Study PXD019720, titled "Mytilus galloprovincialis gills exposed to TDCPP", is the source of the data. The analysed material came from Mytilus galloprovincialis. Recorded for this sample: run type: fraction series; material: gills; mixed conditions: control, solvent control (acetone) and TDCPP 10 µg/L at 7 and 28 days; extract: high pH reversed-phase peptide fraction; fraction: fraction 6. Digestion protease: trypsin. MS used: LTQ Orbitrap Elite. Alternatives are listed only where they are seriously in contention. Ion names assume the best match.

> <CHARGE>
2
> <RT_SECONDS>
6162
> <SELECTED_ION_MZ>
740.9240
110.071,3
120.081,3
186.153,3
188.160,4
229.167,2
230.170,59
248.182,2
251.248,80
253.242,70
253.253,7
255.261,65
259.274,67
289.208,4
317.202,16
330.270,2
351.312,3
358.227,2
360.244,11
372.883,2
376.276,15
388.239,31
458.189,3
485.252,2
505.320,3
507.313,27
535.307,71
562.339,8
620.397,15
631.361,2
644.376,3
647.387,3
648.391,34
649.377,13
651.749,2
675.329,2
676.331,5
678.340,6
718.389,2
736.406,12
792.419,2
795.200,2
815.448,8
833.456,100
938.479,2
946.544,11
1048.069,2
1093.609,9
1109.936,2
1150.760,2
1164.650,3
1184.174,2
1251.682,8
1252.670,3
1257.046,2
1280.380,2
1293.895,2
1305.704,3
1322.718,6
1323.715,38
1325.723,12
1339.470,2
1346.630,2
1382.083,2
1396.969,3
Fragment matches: 376.276 y1 +K[TMT6plex], 505.320 y2 +E, 562.339 y3 +G, 649.377 y4 +S, 736.406 y5 +S, 833.456 y6 +P, 946.544 y7 +L, 1093.609 y8 +F, 1164.650 y9 +A, 317.202 b1 +[TMT6plex]-S, 388.239 b2 +A, 535.307 b3 +F, 648.391 b4 +L, 631.361 y4-H2O, 718.389 y5-H2O, 815.448 y6-H2O, 289.208 a1, 360.244 a2, 507.313 a3, 620.397 a4, 458.189 internal PSSGE, 120.081 immonium F, 230.170 cleaved tag
Call: [TMT6plex]-SAFLPSSGEK[TMT6plex] (very high)
Modifications: a TMT 6/10/11-plex tag on the N-terminus and a TMT 6/10/11-plex tag on K10 | Monoisotopic mass: 1479.8339 Da | Share of listed intensity explained: 51% | Neutral mass: 1479.833 Da | Order taken from the database: none